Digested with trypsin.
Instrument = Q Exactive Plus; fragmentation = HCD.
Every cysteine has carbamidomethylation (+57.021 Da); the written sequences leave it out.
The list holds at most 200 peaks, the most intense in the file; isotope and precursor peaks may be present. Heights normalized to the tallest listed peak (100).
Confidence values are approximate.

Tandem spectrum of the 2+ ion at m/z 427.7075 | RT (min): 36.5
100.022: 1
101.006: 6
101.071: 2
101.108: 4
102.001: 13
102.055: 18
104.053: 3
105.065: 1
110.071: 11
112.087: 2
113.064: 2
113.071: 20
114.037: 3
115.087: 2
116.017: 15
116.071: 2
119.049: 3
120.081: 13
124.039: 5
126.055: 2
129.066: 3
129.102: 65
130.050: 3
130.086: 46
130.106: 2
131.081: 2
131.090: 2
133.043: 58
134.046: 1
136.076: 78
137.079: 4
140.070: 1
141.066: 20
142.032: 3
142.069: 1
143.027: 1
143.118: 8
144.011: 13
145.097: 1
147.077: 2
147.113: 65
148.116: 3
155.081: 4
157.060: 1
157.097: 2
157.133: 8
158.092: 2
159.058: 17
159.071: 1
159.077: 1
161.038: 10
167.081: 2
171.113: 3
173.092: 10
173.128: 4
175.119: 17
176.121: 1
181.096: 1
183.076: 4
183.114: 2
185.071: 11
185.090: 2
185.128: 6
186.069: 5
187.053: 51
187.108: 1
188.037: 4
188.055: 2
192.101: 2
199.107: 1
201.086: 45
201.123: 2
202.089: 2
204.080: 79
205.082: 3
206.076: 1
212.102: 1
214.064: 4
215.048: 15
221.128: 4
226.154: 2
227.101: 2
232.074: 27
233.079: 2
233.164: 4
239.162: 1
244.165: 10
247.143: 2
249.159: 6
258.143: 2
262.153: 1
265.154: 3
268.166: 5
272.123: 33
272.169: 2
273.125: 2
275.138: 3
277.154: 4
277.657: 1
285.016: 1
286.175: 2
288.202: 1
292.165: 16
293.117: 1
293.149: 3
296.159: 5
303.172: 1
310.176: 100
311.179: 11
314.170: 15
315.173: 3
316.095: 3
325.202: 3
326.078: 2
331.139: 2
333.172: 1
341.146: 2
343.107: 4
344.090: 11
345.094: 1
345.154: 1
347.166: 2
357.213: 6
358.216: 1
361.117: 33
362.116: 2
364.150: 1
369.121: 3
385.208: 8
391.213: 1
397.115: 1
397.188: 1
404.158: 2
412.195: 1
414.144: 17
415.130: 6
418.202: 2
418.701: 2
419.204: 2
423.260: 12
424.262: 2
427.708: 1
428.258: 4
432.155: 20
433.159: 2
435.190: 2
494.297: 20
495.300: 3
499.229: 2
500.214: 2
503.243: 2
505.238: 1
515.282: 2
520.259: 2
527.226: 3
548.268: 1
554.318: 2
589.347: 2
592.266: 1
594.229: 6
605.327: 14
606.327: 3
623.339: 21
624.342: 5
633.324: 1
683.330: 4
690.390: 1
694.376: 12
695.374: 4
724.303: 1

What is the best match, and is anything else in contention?
- CAEAIYK: secure

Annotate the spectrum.
* 310.18 = y2+
* 204.08 = a2+
* 136.08 = immonium Y
* 129.10 = y1-H2O+
* 147.11 = y1+
* 133.04 = a1+
* 130.09 = y1-NH3+
* 201.09 = AE internal
* 272.12 = AEA internal
* 361.12 = b3+
* 232.07 = b2+
* 623.34 = y5+
* 432.16 = b4+
* 494.30 = y4+
* 102.06 = immonium E
* 414.14 = b4-H2O+
* 292.17 = y2-H2O+
* 314.17 = EAI internal
* 605.33 = y5-H2O+
* 423.26 = y3+
* 694.38 = y6+
* 311.18 = y2+ isotope
* 173.09 = AE-CO internal
* 385.21 = AEAI internal
* 157.13 = AI-CO internal
* 185.13 = AI internal
* 249.16 = IY-CO internal
* 296.16 = EAI-H2O internal
* 624.34 = y5+ isotope
* 214.06 = b2-H2O+
* 183.08 = AE-H2O internal
* 695.37 = y6+ isotope
* 343.11 = b3-H2O+
* 137.08 = immonium Y isotope
* 101.11 = immonium K
* 277.15 = IY internal
* 527.23 = b5-H2O+
* 293.15 = y2-NH3+
* 495.30 = y4+ isotope
* 148.12 = y1+ isotope
* 606.33 = y5-H2O+ isotope
* 205.08 = a2+ isotope
* 315.17 = EAI internal isotope
* 433.16 = b4+ isotope
* 273.13 = AEA internal isotope
* 424.26 = y3+ isotope
* 202.09 = AE internal isotope
* 130.11 = y1-H2O+ isotope
* 418.70 = parent-H2O++
* 419.20 = parent-H2O++ isotope
* 404.16 = a4+
* 233.08 = b2+ isotope
* 131.09 = y1-NH3+ isotope
* 303.17 = y5-H2O++
* 427.71 = parent++
* 134.05 = a1+ isotope

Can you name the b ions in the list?
b2, b3 and b4.

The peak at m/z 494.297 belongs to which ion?
mz=494.297; ion=y4+; description=the last 4 residues (AIYK), charge 1+